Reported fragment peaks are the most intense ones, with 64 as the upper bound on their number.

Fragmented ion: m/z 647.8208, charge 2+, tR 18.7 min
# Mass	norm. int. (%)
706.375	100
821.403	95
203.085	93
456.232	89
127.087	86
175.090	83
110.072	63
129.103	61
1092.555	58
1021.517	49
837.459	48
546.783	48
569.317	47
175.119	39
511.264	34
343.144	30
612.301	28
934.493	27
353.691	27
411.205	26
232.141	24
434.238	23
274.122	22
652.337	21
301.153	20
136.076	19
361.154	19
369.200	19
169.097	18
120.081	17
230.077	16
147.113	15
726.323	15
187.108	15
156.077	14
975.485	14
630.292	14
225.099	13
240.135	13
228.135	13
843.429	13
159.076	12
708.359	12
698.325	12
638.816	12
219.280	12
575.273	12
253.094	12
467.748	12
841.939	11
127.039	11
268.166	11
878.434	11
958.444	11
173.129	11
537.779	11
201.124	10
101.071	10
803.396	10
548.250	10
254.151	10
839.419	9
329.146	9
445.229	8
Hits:
* AMASIDHISHGR 0.99
Modified residues: none; Precursor mass error: +1.7 ppm; Matched intensity: 66%; Observed mass: 1293.627 Da; Order taken from the database: none
Marked peaks: y(6) 706.375 | y(7) 821.403 | b(2) 203.085 | y(4) 456.232 | a(2) 175.090 | immonium H 110.072 | y(10) 1092.555 | y(9) 1021.517 | y(10)^2+ 546.783 | y(5) 569.317 | y(1) 175.119 | y(9)^2+ 511.264 | b(4)-H2O 343.144 | y(11)^2+ 612.301 | y(8) 934.493 | y(6)^2+ 353.691 | y(7)^2+ 411.205 | y(2) 232.141 | b(3) 274.122 | b(4) 361.154 | y(3) 369.200 | b(7) 726.323 | SH internal 225.099 | AS internal 159.076 | a(7) 698.325 | precursor-H2O^2+ 638.816 | DH internal 253.094 | y(8)^2+ 467.748 | SI-CO internal 173.129 | y(10)-H2O^2+ 537.779 | SI internal 201.124 | y(7)-H2O 803.396

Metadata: Digestion of the proteins employed trypsin. For these measurements the instrument was Q Exactive.